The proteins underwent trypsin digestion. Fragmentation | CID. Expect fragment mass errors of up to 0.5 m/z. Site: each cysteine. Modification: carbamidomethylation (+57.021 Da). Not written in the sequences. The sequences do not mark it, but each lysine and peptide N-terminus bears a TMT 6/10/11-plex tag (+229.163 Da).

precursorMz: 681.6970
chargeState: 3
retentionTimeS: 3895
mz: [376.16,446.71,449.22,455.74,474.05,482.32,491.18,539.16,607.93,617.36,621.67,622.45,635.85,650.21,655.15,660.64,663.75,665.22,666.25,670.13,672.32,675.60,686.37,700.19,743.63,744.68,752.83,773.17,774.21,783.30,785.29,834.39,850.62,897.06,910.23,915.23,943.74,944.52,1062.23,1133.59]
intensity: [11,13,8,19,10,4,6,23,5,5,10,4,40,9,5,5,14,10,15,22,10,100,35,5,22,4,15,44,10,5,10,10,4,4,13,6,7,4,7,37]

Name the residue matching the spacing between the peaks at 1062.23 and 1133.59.
Difference 71.36, in line with alanine (A) (residue mass 71.04).

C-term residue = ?
It is lysine (K).

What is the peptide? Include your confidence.
LMPEQSFAHSFYK - very strong

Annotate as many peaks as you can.
376.16: y(1); 449.22: b(6)-H2O²⁺; 455.74: y(5)²⁺; 474.05: b(2); 482.32: y(6)-H2O²⁺; 491.18: y(6)²⁺; 539.16: y(2); 635.85: b(9)²⁺; 670.13: b(10)-H2O²⁺; 672.32: y(9)²⁺; 675.60: precursor-H2O³⁺; 686.37: y(3); 700.19: b(4); 743.63: b(11)-H2O²⁺; 752.83: b(11)²⁺; 773.17: y(4); 774.21: y(4) isotope; 785.29: y(11)²⁺; 834.39: b(12)²⁺; 850.62: y(12)²⁺; 910.23: y(5); 915.23: b(6); 1062.23: b(7); 1133.59: b(8)

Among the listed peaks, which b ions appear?
b2, b4, b6, b7, b8, b9, b11 and b12.

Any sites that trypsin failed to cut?
Zero.

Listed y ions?
y1, y2, y3, y4, y5, y6, y9, y11 and y12.